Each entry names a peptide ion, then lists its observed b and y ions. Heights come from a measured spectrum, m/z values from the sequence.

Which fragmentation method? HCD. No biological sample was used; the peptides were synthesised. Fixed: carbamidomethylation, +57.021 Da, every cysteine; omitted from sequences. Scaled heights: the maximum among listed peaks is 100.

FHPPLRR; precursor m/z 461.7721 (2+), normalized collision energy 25
748.425 = 4 (b6)
638.410 = 100 (y5)
541.357 = 9 (y4)
388.238 = 12 (y6^2+)
319.708 = 91 (y5^2+)
285.135 = 77 (b2)
175.119 = 19 (y1)

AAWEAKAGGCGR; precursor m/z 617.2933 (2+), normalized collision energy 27
1091.505 = 8 (y10)
905.426 = 36 (y9)
785.394 = 5 (b8)
776.383 = 65 (y8)
728.373 = 19 (b7)
705.346 = 54 (y7)
657.336 = 6 (b6)
581.775 = 25 (y11^2+)
577.251 = 100 (y6)
546.256 = 89 (y10^2+)
530.237 = 3 (b11^2+)
529.241 = 23 (b5)
506.214 = 58 (y5)
458.203 = 35 (b4)
453.217 = 19 (y9^2+)
449.193 = 10 (y4)
388.695 = 10 (y8^2+)
353.177 = 4 (y7^2+)
329.161 = 20 (b3)
175.119 = 6 (y1)
143.081 = 5 (b2)

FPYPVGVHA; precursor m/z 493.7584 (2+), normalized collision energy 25
839.441 = 11 (y8)
760.403 = 10 (b7)
742.388 = 50 (y7)
661.334 = 1 (b6)
604.313 = 1 (b5)
579.325 = 100 (y6)
505.245 = 1 (b4)
482.272 = 6 (y5)
449.235 = 18 (b8^2+)
420.224 = 81 (y8^2+)
408.192 = 24 (b3)
383.204 = 6 (y4)
371.698 = 32 (y7^2+)
326.182 = 1 (y3)
290.166 = 10 (y6^2+)
245.128 = 37 (b2)
227.114 = 16 (y2)

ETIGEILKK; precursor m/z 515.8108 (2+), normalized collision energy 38
901.572 = 5 (y8)
884.509 = 1 (b8)
800.524 = 29 (y7)
687.440 = 100 (y6)
630.419 = 10 (y5)
530.246 = 1 (b5)
501.376 = 21 (y4)
451.289 = 2 (y8^2+)
401.203 = 2 (b4)
400.766 = 5 (y7^2+)
388.292 = 27 (y3)
344.224 = 4 (y6^2+)
344.182 = 1 (b3)
275.208 = 44 (y2)
231.098 = 17 (b2)
147.113 = 19 (y1)

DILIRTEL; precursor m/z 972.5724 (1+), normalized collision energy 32
857.545 = 100 (y7)
841.478 = 23 (b7)
744.461 = 19 (y6)
712.435 = 7 (b6)
631.377 = 6 (y5)
611.388 = 27 (b5)
518.293 = 10 (y4)
455.286 = 7 (b4)
362.192 = 4 (y3)
342.202 = 53 (b3)
229.118 = 41 (b2)

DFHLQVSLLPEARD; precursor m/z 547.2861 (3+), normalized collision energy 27
1053.573 = 6 (b9)
940.489 = 17 (b8)
827.405 = 13 (b7)
813.446 = 4 (y7)
740.373 = 11 (b6)
700.362 = 10 (y6)
641.304 = 6 (b5)
587.278 = 100 (y5)
513.246 = 3 (b4)
490.226 = 9 (y4)
470.748 = 2 (b8^2+)
414.206 = 4 (b7^2+)
400.162 = 3 (b3)
361.183 = 12 (y3)
350.685 = 5 (y6^2+)
294.143 = 42 (y5^2+)
134.045 = 4 (y1)

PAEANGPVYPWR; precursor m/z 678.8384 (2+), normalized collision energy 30
1259.617 = 28 (y11)
1188.580 = 40 (y10)
1059.537 = 54 (y9)
988.500 = 67 (y8)
899.426 = 10 (b9)
874.457 = 85 (y7)
817.436 = 68 (y6)
736.362 = 9 (b8)
720.383 = 8 (y5)
621.314 = 46 (y4)
540.241 = 8 (b6)
494.754 = 9 (y8^2+)
483.220 = 18 (b5)
458.251 = 100 (y3)
409.221 = 9 (y6^2+)
369.177 = 48 (b4)
361.198 = 4 (y2)
298.140 = 77 (b3)
175.119 = 34 (y1)
169.097 = 86 (b2)

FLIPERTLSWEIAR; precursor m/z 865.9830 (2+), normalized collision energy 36
1485.810 = 3 (b12)
1372.726 = 31 (b11)
1357.722 = 3 (y11)
1243.683 = 14 (b10)
1057.604 = 9 (b9)
975.526 = 25 (y8)
970.572 = 3 (b8)
874.478 = 12 (y7)
857.488 = 35 (b7)
792.449 = 6 (y13^2+)
761.394 = 18 (y6)
756.440 = 4 (b6)
735.907 = 9 (y12^2+)
679.365 = 42 (y11^2+)
674.362 = 3 (y5)
566.317 = 21 (y9^2+)
488.283 = 7 (y4)
374.244 = 3 (b3)
359.240 = 30 (y3)
261.160 = 100 (b2)
246.156 = 9 (y2)
175.119 = 62 (y1)

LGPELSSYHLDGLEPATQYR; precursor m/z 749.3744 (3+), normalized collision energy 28
1511.738 = 4 (b14)
1399.696 = 4 (y12)
1382.695 = 3 (b13)
1262.638 = 8 (y11)
1149.553 = 16 (y10)
1067.016 = 21 (y19^2+)
1038.505 = 19 (y18^2+)
1034.526 = 13 (y9)
989.979 = 20 (y17^2+)
984.479 = 5 (b9)
977.505 = 4 (y8)
925.458 = 36 (y16^2+)
868.916 = 42 (y15^2+)
864.421 = 23 (y7)
825.400 = 12 (y14^2+)
781.884 = 3 (y13^2+)
756.372 = 10 (b14^2+)
735.378 = 100 (y6)
700.352 = 14 (y12^2+)
691.851 = 3 (b13^2+)
638.326 = 9 (y5)
635.309 = 6 (b12^2+)
606.798 = 10 (b11^2+)
567.289 = 9 (y4)
510.292 = 6 (b5)
492.743 = 4 (b9^2+)
466.241 = 4 (y3)
397.208 = 13 (b4)
368.193 = 46 (y6^2+)
338.182 = 3 (y2)
268.166 = 4 (b3)
175.119 = 5 (y1)
171.113 = 13 (b2)

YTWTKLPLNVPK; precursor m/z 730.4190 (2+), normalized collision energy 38
1216.672 = 1 (b10)
1195.720 = 2 (y10)
1117.604 = 2 (b9)
1009.640 = 10 (y9)
1003.561 = 2 (b8)
908.593 = 8 (y8)
793.424 = 14 (b6)
780.498 = 13 (y7)
680.340 = 3 (b5)
667.414 = 39 (y6)
648.887 = 1 (y11^2+)
598.364 = 1 (y10^2+)
570.361 = 2 (y5)
552.245 = 5 (b4)
505.324 = 1 (y9^2+)
457.277 = 5 (y4)
454.800 = 1 (y8^2+)
451.198 = 3 (b3)
445.742 = 1 (b7^2+)
343.234 = 9 (y3)
334.211 = 1 (y6^2+)
265.118 = 14 (b2)
244.166 = 100 (y2)
147.113 = 20 (y1)

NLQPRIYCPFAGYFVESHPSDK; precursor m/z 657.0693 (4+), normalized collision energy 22
1045.495 = 4 (y9)
870.888 = 8 (y15^2+)
864.422 = 4 (b14^2+)
800.048 = 61 (y20^3+)
790.888 = 37 (b13^2+)
790.873 = 37 (y14^2+)
757.362 = 100 (y19^3+)
668.812 = 3 (y12^2+)
645.327 = 5 (b10^2+)
633.293 = 11 (y11^2+)
580.928 = 3 (y15^3+)
527.584 = 9 (y14^3+)
523.266 = 15 (b8^2+)
446.225 = 5 (y4)
356.193 = 13 (b3)
228.134 = 17 (b2)
147.113 = 4 (y1)

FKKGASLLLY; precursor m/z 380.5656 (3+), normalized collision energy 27
845.524 = 50 (b8)
732.440 = 36 (b7)
619.356 = 5 (b6)
532.324 = 6 (b5)
479.808 = 5 (b9^2+)
461.287 = 2 (b4)
423.266 = 26 (b8^2+)
404.266 = 2 (b3)
366.724 = 11 (b7^2+)
295.165 = 5 (y2)
276.171 = 3 (b2)
182.081 = 100 (y1)

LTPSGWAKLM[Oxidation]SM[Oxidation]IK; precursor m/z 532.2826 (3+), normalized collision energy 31
1283.649 = 1 (y11)
1196.617 = 1 (y10)
953.516 = 6 (y8)
882.479 = 5 (y7)
754.384 = 9 (y6)
741.378 = 7 (y13^2+)
690.854 = 100 (y12^2+)
642.328 = 73 (y11^2+)
642.325 = 73 (b6)
641.300 = 6 (y5)
598.812 = 35 (y10^2+)
570.301 = 6 (y9^2+)
494.264 = 5 (y4)
477.774 = 3 (b9^2+)
477.262 = 7 (y8^2+)
456.245 = 1 (b5)
441.743 = 3 (y7^2+)
407.232 = 1 (y3)
377.696 = 2 (y6^2+)
260.197 = 4 (y2)
215.139 = 37 (b2)
147.113 = 19 (y1)